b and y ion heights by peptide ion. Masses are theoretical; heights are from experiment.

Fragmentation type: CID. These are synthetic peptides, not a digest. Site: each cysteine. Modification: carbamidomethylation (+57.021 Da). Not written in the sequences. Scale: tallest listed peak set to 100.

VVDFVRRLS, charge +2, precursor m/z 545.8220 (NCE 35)
> (199.144, 4) b2
> (219.134, 5) y2
> (314.171, 5) b3
> (315.706, 2) y5++
> (358.708, 7) b6++
> (375.235, 4) y3
> (389.240, 93) y6++
> (436.759, 26) b7++
> (446.754, 12) y7++
> (461.239, 4) b4
> (493.301, 100) b8++
> (496.288, 5) y8++
> (531.336, 2) y4
> (716.409, 7) b6
> (872.510, 11) b7
> (985.594, 2) b8

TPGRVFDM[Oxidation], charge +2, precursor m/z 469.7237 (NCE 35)
> (166.053, 10) y1
> (199.108, 6) b2
> (281.080, 15) y2
> (370.673, 2) y6++
> (387.201, 14) b7++
> (412.230, 7) b4
> (419.200, 100) y7++
> (428.149, 9) y3
> (511.299, 9) b5
> (527.217, 3) y4
> (658.367, 20) b6
> (740.340, 24) y6
> (773.394, 22) b7
> (837.392, 5) y7

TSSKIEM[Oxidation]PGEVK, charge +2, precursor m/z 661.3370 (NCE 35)
> (246.181, 30) y2
> (375.224, 2) y3
> (397.192, 2) b7++
> (404.214, 18) b4
> (432.245, 3) y4
> (517.298, 45) b5
> (523.781, 28) y9++
> (529.298, 70) y5
> (538.750, 15) b10++
> (567.297, 72) y10++
> (588.284, 3) b11++
> (610.813, 8) y11++
> (646.341, 38) b6
> (676.333, 42) y6
> (793.376, 40) b7
> (805.376, 100) y7
> (918.460, 95) y8
> (947.450, 5) b9
> (1046.555, 7) y9
> (1076.493, 53) b10
> (1133.587, 5) y10
> (1175.561, 22) b11

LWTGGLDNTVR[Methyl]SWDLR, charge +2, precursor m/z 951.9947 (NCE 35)
> (288.203, 25) y2
> (580.812, 18) y9++
> (589.309, 1) y4
> (676.341, 5) y5
> (743.372, 3) b7
> (751.889, 2) y13++
> (802.413, 3) y14++
> (857.415, 2) b8
> (895.453, 1) y15++
> (1160.617, 7) y9
> (1227.648, 3) b11
> (1314.680, 1) b12
> (1615.786, 100) b14
> (1728.870, 3) b15

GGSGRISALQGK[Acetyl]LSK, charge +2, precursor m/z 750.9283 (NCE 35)
> (234.145, 15) y2
> (347.229, 25) y3
> (400.225, 2) b9++
> (415.205, 18) b5
> (443.771, 2) y8++
> (464.254, 2) b10++
> (487.287, 2) y9++
> (492.765, 3) b11++
> (517.334, 14) y4
> (528.289, 18) b6
> (543.830, 3) y10++
> (574.356, 62) y5
> (577.817, 21) b12++
> (615.321, 16) b7
> (621.880, 7) y11++
> (634.359, 8) b13++
> (650.391, 10) y12++
> (677.875, 9) b14++
> (686.358, 41) b8
> (693.907, 18) y13++
> (702.414, 25) y6
> (722.418, 97) y14++
> (799.442, 57) b9
> (815.499, 23) y7
> (886.536, 17) y8
> (927.501, 100) b10
> (973.568, 36) y9
> (984.522, 26) b11
> (1086.652, 20) y10
> (1154.628, 87) b12
> (1242.753, 1) y11
> (1267.712, 98) b13
> (1354.744, 34) b14

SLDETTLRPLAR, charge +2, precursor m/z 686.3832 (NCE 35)
> (316.150, 3) b3
> (363.243, 2) y6++
> (413.767, 5) y7++
> (445.193, 1) b4
> (456.293, 26) y4
> (464.290, 25) y8++
> (507.267, 5) b9++
> (528.812, 100) y9++
> (546.241, 1) b5
> (586.325, 9) y10++
> (599.327, 4) b11++
> (612.394, 3) y5
> (642.867, 4) y11++
> (647.288, 2) b6
> (725.478, 1) y6
> (826.526, 1) y7
> (916.473, 20) b8
> (1126.610, 3) b10
> (1197.647, 19) b11

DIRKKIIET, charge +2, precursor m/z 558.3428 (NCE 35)
> (249.108, 2) y2
> (362.192, 2) y3
> (377.750, 2) b6++
> (385.219, 4) b3
> (434.292, 16) b7++
> (444.287, 3) y7++
> (498.814, 58) b8++
> (500.829, 100) y8++
> (513.314, 3) b4
> (603.371, 2) y5
> (641.409, 6) b5
> (731.466, 2) y6
> (754.493, 8) b6
> (867.577, 12) b7

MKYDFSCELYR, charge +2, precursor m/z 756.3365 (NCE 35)
> (260.143, 11) b2
> (338.182, 6) y2
> (423.206, 14) b3
> (451.266, 7) y3
> (538.233, 17) b4
> (580.309, 5) y4
> (685.301, 11) b5
> (690.816, 31) y10++
> (740.340, 11) y5
> (772.333, 3) b6
> (827.372, 36) y6
> (932.364, 2) b7
> (974.440, 43) y7
> (1061.407, 5) b8
> (1089.467, 48) y8
> (1174.491, 6) b9
> (1252.530, 100) y9
> (1337.554, 5) b10
> (1380.625, 2) y10